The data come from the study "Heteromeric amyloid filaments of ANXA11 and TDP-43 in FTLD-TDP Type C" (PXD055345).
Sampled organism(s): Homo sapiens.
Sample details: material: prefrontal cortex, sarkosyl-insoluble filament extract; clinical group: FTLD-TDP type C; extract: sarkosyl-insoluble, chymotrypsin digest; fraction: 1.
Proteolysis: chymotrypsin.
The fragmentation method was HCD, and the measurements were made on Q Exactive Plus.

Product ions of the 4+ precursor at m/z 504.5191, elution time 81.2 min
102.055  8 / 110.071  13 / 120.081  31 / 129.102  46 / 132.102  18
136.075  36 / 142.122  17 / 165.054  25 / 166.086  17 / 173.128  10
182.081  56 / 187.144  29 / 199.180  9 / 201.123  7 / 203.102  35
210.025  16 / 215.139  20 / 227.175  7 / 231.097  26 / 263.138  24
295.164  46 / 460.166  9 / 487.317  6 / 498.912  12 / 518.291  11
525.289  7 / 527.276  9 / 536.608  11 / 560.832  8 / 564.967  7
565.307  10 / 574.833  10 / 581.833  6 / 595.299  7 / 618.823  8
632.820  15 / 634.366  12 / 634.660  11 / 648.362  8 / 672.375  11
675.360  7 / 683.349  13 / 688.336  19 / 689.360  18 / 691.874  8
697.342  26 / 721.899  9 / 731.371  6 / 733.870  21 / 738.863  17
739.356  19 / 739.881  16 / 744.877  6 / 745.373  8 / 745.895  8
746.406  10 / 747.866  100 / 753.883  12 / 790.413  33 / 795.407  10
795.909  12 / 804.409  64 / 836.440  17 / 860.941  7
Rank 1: ITENDVKEGLQRSHILY
Match probability: 99%
Other candidates: none
PTMs: none; Precursor error: -0.5 ppm; Matched intensity: 31%; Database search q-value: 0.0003; Observed mass: 2014.047 Da; Order taken from the database: N4-V6, K7-H14
Fragment ions:
  102.06 imm(E)
  110.07 imm(H)
  136.08 imm(Y)
  182.08 y1+
  187.14 a2+
  215.14 b2+
  295.16 y2+
  460.17 internal TEND
  536.61 b14+++
  634.66 y16+++
  672.38 y11++
  795.41 b14-H2O++
  795.91 b14-H2O++ isotope
  804.41 b14++
  836.44 y14++